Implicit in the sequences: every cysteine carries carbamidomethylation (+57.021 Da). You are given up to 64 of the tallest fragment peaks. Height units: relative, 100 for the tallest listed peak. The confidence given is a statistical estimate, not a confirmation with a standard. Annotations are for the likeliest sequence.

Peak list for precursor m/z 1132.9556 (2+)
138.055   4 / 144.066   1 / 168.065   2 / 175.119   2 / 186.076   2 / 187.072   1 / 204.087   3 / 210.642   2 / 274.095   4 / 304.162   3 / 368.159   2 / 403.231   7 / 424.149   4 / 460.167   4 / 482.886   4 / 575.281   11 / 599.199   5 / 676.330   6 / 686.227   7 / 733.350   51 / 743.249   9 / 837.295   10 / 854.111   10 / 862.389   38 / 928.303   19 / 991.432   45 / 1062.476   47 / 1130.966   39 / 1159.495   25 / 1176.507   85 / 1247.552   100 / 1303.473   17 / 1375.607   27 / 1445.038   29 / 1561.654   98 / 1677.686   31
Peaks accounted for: 175.119 (y1), 187.072 (int GE), 304.162 (y2), 403.231 (y3), 460.167 (b5), 575.281 (y5), 676.330 (y6), 686.227 (b7-18), 733.350 (y7), 743.249 (b8-18), 862.389 (y8), 991.432 (y9), 1062.476 (y10), 1159.495 (y11-17), 1176.507 (y11), 1247.552 (y12), 1375.607 (y13), 1561.654 (y15)
Best match: SGEGEEDGEQANAEEGTGDVER - 99%
Chemical formula: C86H133N27O45
Mass error: +0.8 ppm
Intensity explained: 75%
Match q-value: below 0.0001
Species: Toxoplasma gondii
Order taken from the database: S1-E5, E6-D7, G8-E9, G18-D19

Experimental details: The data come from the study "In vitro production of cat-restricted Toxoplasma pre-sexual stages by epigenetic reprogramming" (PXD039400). Organisms in this study: Homo sapiens and Toxoplasma gondii RH. The sample: strain: RH AP2XII-1 mAID / AP2XI-2 mAID; material: infected human foreskin fibroblast cells; genotype: AP2XII-1 and AP2XI-2 conditional double knockdown (auxin-inducible degron); treatment: indole-3-acetic acid (AP2 depletion); time: 48 h; medium: DMEM with 10% fetal bovine serum. Enzyme: trypsin. MS instrument: Q Exactive HF.